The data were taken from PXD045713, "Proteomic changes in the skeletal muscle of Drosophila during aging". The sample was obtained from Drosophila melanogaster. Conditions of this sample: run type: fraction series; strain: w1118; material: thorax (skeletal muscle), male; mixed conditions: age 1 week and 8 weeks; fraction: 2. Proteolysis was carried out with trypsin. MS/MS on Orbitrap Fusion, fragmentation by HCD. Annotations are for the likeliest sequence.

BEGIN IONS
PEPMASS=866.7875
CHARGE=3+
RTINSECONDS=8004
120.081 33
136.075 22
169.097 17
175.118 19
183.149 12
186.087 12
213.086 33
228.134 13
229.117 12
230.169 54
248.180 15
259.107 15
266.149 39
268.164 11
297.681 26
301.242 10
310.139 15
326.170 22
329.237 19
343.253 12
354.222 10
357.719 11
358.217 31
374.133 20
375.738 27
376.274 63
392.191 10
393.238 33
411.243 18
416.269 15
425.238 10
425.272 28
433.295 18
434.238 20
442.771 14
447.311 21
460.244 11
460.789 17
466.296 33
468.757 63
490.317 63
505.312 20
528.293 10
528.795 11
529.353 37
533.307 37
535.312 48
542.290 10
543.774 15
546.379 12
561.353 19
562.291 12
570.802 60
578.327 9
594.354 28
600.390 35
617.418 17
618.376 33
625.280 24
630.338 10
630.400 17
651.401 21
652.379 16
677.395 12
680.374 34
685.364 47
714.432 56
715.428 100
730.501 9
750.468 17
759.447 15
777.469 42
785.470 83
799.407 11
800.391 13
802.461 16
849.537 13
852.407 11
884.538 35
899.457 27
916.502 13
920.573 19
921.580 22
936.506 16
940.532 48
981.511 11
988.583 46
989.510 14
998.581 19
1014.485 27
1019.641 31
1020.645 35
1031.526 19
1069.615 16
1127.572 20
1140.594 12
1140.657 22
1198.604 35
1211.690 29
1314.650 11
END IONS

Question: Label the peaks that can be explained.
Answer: 468.757 b(6)^2, 570.802 b(8)^2, 230.169 whole tag, 685.364 y(5), 1198.604 y(10), 120.081 imm(F), 466.296 b(2), 594.354 b(3), 899.457 y(7), 1014.485 y(8), 297.681 b(3)^2, 136.075 imm(Y), 1127.572 y(9), 329.237 b(1), 175.118 y(1), 411.243 b(5)^2, 936.506 b(6), 800.391 y(6), 562.291 b(8)-17^2, 1140.594 b(8), 460.244 b(6)-17^2, 301.242 a(1), 542.290 b(7)^2, 392.191 y(3)-17, 354.222 b(4)^2

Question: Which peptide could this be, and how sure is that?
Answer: (tmt)-VHQLNDFGFIALDVDYIYAR
Confidence: high, 99%

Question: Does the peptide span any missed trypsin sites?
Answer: There are none.

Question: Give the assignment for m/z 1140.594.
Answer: The signal at m/z 1140.594 corresponds to b(8), namely the first 8 residues (VHQLNDFG), charge 1+.